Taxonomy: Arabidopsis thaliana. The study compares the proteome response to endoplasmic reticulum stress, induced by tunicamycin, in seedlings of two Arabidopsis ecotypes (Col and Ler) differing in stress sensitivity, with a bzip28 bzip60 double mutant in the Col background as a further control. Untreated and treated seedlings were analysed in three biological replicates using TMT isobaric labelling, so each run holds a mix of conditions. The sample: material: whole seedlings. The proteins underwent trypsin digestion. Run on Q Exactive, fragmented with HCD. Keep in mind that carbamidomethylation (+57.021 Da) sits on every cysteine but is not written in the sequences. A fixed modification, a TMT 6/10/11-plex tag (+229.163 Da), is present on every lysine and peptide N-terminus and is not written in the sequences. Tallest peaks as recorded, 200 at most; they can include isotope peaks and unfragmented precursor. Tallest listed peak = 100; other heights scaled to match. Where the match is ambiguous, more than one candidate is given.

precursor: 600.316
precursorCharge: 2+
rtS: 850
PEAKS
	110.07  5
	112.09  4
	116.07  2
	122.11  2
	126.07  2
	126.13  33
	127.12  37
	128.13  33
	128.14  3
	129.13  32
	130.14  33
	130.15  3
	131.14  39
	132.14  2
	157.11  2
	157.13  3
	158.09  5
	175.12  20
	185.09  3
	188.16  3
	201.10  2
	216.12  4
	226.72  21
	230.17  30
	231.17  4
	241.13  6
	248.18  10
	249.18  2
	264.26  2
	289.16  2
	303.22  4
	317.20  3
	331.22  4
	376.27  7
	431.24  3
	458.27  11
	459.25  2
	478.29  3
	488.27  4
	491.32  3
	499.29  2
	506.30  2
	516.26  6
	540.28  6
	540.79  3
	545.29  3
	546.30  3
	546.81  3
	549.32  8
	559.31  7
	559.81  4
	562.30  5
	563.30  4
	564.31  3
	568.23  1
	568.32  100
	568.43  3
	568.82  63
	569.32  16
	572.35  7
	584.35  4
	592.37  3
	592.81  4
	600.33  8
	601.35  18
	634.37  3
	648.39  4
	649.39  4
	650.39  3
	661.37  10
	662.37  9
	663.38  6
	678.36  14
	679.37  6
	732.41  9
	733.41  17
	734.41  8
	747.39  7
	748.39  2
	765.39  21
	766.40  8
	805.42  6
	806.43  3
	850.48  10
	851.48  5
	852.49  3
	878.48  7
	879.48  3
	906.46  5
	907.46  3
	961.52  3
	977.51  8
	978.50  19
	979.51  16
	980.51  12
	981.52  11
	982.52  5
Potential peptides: {"TFAESIM[+15.9949]R": "99%"}
Modifications: oxidation on M7
Calculated monoisotopic mass: 1198.6219 Da
Explained intensity: 63%
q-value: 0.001
Residues the ladder does not order: none
What each peak is:
  112.09 immonium R-NH3
  126.13 reporter
  127.12 reporter
  128.13 reporter
  129.13 reporter
  130.14 reporter
  131.14 reporter
  132.14 reporter 13C
  157.11 y1-H2O
  158.09 y1-NH3
  175.12 y1
  230.17 whole tag
  231.17 whole tag 13C
  303.22 a1
  331.22 b1
  458.27 y4-CH4SO
  478.29 b2
  549.32 b3
  568.32 precursor-CH4SO²⁺
  568.82 precursor-CH4SO²⁺ 13C
  569.32 precursor-CH4SO²⁺ 13C2
  678.36 b4
  679.37 b4 13C
  747.39 b5-H2O
  748.39 b5-H2O 13C
  765.39 b5
  766.40 b5 13C
  805.42 y7-CH4SO
  806.43 y7-CH4SO 13C
  850.48 a6
  851.48 a6 13C
  852.49 a6 13C2
  878.48 b6
  879.48 b6 13C
  961.52 b7-CH4SO